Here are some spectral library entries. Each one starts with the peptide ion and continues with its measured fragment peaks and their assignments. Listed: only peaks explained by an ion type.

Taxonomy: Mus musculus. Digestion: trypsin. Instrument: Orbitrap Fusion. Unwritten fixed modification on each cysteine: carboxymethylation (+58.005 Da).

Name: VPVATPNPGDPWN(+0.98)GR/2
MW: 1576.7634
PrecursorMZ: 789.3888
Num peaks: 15
169.13 39 a2+
175.12 26 y1+
197.13 50 b2+
212.10 16 internal PN
232.14 36 y2+
268.17 30 internal PVA
367.24 28 b4+
369.22 27 internal PVAT
468.28 26 b5+
630.31 100 y5+
899.41 44 y8+
948.48 23 b10+
1110.51 90 y10+
1211.56 29 y11+
1282.59 23 y12+
Estimated confidence: probable, 95%